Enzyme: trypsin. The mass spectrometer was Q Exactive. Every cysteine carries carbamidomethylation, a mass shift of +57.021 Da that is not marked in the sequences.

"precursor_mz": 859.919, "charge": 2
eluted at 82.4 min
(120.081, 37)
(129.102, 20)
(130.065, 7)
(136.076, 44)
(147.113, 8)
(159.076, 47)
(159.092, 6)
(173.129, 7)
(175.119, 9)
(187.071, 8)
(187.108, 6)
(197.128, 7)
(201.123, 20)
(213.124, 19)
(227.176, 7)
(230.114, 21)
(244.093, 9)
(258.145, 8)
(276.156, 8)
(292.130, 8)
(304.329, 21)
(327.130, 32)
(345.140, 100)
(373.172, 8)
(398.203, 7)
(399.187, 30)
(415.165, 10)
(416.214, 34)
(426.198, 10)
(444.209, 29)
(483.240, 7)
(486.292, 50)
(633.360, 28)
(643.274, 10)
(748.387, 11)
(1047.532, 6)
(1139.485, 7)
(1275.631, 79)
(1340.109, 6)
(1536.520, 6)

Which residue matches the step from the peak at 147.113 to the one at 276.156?
Subtraction gives 129.043, which matches the residue mass of glutamate (E) (129.043).

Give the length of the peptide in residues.
16 residues long.

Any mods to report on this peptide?
No, nothing to report.

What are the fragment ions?
147.113 [y1], 276.156 [y2], 486.292 [y4], 633.360 [y5], 748.387 [y6], 1047.532 [y9], 1275.631 [y11], 159.076 [b2], 230.114 [b3], 345.140 [b4], 444.209 [b5], 129.102 [y1-H2O], 258.145 [y2-H2O], 327.130 [b4-H2O], 426.198 [b5-H2O], 416.214 [a5], 187.071 [int AD], 197.128 [int VP], 244.093 [int GAD], 415.165 [int PMGE], 643.274 [int PMGEID], 120.081 [imm F]

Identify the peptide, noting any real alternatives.
TGADVPMGEIDFPLEK (almost certain)

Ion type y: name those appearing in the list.
y1, y2, y4, y5, y6, y9 and y11.

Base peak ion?
The identity of the m/z 345.140 peak is b4: the first 4 residues (TGAD), charge 1+.

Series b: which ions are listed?
b2, b3, b4 and b5.

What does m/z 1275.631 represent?
m/z 1275.631 represents y11, namely the last 11 residues (PMGEIDFPLEK), charge 1+.